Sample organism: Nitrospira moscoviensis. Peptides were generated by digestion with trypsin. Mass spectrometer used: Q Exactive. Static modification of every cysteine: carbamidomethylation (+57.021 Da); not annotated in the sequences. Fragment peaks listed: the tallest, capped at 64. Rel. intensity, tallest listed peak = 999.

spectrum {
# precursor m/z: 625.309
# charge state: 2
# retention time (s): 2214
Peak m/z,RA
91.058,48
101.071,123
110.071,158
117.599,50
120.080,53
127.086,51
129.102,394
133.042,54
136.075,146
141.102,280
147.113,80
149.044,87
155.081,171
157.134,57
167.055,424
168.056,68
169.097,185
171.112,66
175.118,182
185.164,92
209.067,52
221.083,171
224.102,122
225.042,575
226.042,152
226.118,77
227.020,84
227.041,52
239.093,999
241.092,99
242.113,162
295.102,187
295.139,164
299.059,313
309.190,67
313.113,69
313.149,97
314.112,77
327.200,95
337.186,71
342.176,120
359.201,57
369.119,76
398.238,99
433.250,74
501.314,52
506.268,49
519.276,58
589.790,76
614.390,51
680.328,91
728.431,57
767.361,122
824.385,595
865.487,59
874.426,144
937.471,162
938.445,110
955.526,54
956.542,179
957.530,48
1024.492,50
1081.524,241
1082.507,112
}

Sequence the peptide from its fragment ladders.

The neutral mass is 1248.603 Da for the 2+ precursor at m/z 625.309.

y series, reading in from the C-terminus, initial value water plus a proton (19.018):
y1 175.118: +156.100 = R
y3 359.201: +184.083 = a gap that may be P + S (this step gives no order)
y4 506.268: +147.067 = F
y6 680.328: +174.060 = tentatively S + S
y7 767.361: +87.033 = S
y8 824.385: +57.024 = G
y9 937.471: +113.086 = L/I
y10 1024.492: +87.021 = S
y11 1081.524: +57.032 = G
Gap between the last y ion and the whole peptide (MH+): 168.09 = a gap that may be A + P (this step gives no order)

The b ladder begins at 1.007 (a proton) and is read from the N-terminus:
b2 169.097: +168.090 = a gap that may be A + P (this step gives no order)
b3 226.118: +57.021 = G
b4 313.149: +87.031 = S

Putting the steps together: [gap 168.090]GSLGS[gap 174.060]F[gap 184.083]R. This is not a full sequence. L = Leu or Ile.

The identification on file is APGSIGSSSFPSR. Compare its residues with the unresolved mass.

168.090 = AP (calculated 168.090)
174.060 = SS (calculated 174.064)
184.083 = PS (calculated 184.085)
Peptide mass: 1248.610 Da (calculated).

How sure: 0.99
What each peak is: 175.118 y1 +R | 359.201 y3 +PS | 506.268 y4 +F | 680.328 y6 +SS | 767.361 y7 +S | 824.385 y8 +G | 937.471 y9 +I | 1024.492 y10 +S | 1081.524 y11 +G | 589.790 y12++ +P | 169.097 b2 +AP | 226.118 b3 +G | 313.149 b4 +S | 342.176 y3-NH3 | 295.139 b4-H2O | 141.102 a2 | 224.102 internal PGS-H2O | 242.113 internal PGS | 120.080 imm F